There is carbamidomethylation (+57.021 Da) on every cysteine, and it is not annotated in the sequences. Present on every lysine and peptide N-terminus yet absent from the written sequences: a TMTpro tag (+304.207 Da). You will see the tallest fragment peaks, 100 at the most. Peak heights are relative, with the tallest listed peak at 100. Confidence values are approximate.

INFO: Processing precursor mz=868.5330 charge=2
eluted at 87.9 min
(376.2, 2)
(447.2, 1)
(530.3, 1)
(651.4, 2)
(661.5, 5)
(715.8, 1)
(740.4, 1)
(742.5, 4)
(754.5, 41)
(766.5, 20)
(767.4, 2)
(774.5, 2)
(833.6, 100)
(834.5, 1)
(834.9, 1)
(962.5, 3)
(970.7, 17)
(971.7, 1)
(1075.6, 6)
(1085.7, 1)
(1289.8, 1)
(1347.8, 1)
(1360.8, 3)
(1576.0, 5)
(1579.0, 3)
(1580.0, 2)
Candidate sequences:
  AAGFDPVIKPL (confidence 99%)
Theoretical neutral mass: 1735.0529 Da | Precursor mass error: -0.9 ppm | Share of listed intensity explained: 45% | Protein: ABC transport protein BldKB (KY5_5222c, A0A291QEL2) | Residues: 455-465 | Protein's organism: Streptomyces formicae | Order not fixed by the main ion series: A2-F4, P6-V7, P10-L11
Fragment assignments: {"y3": 661.5, "y4": 774.5, "y6": 970.7, "y10": 1360.8, "b1": 376.2, "b4": 651.4, "b5": 766.5, "b7": 962.5, "b8": 1075.6, "b9++": 754.5, "b5 isotope": 767.4, "y6 isotope": 971.7}

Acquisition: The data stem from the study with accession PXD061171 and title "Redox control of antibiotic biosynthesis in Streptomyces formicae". Organism: Streptomyces formicae. Enzymatic digestion was performed using trypsin. Fragment spectra were generated by CID and measured on Orbitrap Eclipse. Fragments were measured at unit resolution, so match them within 0.5 m/z.